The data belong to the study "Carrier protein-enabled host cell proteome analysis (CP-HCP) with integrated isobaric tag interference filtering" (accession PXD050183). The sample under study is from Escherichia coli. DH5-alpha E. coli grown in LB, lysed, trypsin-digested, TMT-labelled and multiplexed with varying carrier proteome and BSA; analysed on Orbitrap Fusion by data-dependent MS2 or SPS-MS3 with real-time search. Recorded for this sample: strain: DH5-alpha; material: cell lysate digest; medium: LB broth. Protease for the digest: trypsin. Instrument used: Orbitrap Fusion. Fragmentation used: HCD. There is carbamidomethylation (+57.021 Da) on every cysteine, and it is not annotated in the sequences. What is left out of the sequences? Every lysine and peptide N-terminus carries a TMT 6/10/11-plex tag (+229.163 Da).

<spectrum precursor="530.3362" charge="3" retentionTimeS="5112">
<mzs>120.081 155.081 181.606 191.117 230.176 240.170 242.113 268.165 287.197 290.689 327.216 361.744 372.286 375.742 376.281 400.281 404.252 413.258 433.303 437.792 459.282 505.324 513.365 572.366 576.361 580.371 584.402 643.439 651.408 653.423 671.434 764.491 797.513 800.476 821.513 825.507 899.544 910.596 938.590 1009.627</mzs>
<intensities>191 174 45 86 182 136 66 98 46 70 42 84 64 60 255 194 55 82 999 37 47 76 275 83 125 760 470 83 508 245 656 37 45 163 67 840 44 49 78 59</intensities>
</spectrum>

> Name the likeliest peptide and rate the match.
GILASPGIAFGK (99%)

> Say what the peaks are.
[(120.08, "imm. F"), (155.08, "int. PG"), (287.20, "b1"), (290.69, "y3 2+"), (372.29, "a2"), (376.28, "y1"), (400.28, "b2"), (433.30, "y2"), (513.37, "b3"), (580.37, "y3"), (584.40, "b4"), (643.44, "a5"), (651.41, "y4"), (653.42, "b5-H2O"), (671.43, "b5"), (764.49, "y5"), (797.51, "a7"), (821.51, "y6"), (825.51, "b7"), (910.60, "a8"), (938.59, "b8"), (1009.63, "b9")]

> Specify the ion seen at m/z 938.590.
m/z 938.590 is identified as b8, representing the first 8 residues (GILASPGI), charge 1+.

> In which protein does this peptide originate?
Phosphoenolpyruvate-protein phosphotransferase (ptsI, P08839), residues 4 to 15.

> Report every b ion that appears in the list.
b1, b2, b3, b4, b5, b7, b8 and b9.